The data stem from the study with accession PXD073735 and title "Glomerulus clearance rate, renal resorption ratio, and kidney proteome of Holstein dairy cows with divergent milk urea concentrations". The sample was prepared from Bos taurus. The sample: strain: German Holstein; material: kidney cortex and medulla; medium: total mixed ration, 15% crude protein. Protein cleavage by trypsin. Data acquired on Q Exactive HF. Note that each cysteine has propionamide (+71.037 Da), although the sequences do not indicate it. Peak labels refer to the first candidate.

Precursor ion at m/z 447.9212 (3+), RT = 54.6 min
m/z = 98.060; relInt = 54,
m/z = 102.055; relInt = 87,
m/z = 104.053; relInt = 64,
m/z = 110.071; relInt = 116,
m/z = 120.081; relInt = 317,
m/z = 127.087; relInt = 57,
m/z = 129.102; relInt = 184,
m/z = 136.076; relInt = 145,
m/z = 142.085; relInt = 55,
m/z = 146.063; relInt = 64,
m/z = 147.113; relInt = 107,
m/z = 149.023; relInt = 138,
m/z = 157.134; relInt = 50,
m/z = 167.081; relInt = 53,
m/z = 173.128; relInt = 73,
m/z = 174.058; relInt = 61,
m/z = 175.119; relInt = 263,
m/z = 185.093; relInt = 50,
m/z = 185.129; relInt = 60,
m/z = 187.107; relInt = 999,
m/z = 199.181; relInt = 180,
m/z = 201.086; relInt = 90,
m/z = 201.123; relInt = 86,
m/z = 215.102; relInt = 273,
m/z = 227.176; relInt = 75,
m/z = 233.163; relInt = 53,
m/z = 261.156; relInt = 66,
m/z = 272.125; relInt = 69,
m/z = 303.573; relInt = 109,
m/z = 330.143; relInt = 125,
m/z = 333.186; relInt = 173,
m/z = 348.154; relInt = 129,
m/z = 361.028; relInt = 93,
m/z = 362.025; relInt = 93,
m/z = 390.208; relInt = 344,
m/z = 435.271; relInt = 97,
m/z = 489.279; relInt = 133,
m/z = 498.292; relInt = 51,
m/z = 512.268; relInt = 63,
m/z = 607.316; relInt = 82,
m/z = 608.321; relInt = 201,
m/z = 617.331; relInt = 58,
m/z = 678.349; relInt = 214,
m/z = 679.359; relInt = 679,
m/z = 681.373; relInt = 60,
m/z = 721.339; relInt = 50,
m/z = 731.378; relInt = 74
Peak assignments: {"175.119": "y1+ +R", "390.208": "y3+ +SQ", "489.279": "y4+ +V", "617.331": "y5+ +Q", "731.378": "y6+ +N", "227.176": "b2+ +LL", "498.292": "b5+ +AEA", "199.181": "a2+", "102.055": "imm(E)"}
Top hit: LLAEALNQVSQR (99%)
PTMs: none | Calculated mass: 1340.7412 Da | Explained intensity: 19% | Bond coverage: 7 of 11 | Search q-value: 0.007 | Taxon: Bos taurus | Observed mass: 1340.742 Da